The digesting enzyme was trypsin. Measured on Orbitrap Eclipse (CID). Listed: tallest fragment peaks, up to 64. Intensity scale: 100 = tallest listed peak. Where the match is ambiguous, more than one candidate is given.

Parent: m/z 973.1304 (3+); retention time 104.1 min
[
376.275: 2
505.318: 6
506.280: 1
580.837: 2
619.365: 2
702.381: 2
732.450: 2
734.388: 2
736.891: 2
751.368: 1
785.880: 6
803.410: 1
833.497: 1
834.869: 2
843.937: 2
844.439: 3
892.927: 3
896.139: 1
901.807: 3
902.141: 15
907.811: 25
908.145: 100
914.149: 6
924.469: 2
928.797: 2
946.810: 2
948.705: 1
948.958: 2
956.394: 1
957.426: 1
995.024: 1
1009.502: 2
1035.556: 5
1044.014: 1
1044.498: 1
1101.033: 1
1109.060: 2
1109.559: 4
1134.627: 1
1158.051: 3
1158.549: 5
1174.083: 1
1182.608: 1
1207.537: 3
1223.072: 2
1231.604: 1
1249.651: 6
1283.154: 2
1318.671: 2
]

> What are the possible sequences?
{"[TMT6plex]-EFIITSDVDS[Phospho]NEK[TMT6plex]S[Phospho]NDEK[TMT6plex]": "99%"}

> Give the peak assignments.
376.275 is y1 | 505.318 is y2 | 734.388 is y4 | 751.368 is y8^2+ | 834.869 is y9^2+ | 506.280 is b2 | 619.365 is b3 | 732.450 is b4 | 833.497 is b5 | 1035.556 is b7 | 1134.627 is b8 | 1249.651 is b9 | 803.410 is y5-H3PO4 | 580.837 is y6-H3PO4^2+ | 702.381 is y8-H3PO4^2+ | 785.880 is y9-H3PO4^2+ | 892.927 is y11-H3PO4^2+ | 1101.033 is y15-H3PO4^2+ | 1318.671 is b10-H3PO4 | 1158.051 is b16-H3PO4^2+ | 1158.549 is b16-H3PO4^2+ 13C

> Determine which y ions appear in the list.
y1, y2, y4, y8 and y9.

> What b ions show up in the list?
b2, b3, b4, b5, b7, b8 and b9.

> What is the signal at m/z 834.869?
At m/z 834.869 the ion is y9^2+, which denotes the last 9 residues (SNEKSNDEK), charge 2+.